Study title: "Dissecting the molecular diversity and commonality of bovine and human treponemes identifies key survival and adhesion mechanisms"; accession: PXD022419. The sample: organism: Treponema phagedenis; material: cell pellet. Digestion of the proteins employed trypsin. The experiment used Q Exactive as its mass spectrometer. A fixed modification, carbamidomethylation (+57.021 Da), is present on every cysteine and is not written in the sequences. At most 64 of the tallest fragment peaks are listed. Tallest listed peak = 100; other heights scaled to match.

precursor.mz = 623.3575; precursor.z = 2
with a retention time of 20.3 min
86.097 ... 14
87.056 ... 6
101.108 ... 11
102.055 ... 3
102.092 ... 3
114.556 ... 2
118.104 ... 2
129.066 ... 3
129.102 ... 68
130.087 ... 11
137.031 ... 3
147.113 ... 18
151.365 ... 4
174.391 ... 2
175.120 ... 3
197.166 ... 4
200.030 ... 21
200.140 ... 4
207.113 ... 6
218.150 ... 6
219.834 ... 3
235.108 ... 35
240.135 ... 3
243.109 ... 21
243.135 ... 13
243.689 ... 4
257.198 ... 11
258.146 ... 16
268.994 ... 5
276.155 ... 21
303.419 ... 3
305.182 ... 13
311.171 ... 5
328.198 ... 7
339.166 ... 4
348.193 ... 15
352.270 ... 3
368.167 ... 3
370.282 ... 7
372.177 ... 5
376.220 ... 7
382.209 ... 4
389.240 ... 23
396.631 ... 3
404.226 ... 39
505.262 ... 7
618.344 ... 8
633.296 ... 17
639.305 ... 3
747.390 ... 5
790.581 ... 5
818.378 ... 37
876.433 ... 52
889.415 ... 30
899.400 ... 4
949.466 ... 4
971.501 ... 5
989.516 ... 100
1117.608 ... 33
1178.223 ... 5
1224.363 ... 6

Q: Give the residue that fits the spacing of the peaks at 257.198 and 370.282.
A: The spacing comes out at 113.084. That corresponds to leucine or isoleucine (L/I), residue mass 113.084.

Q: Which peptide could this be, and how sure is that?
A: KKIEELEASAK
Match probability: 99%

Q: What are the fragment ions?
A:
ion	m/z
y1	147.113
y2	218.150
y3	305.182
y4	376.220
y5	505.262
y6	618.344
y7	747.390
y8	876.433
y9	989.516
y10	1117.608
b2	257.198
b3	370.282
y1-18	129.102
y1-17	130.087
y2-18	200.140
y9-18	971.501
b3-18	352.270
a1	101.108
int IEE	372.177
imm. L/I	86.097
imm. E	102.055

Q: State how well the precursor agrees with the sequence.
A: By calculation the m/z is 623.3561, which means an error of +2.3 ppm.

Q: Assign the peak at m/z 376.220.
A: Peak m/z 376.220 -> y4: the last 4 residues (ASAK), charge 1+.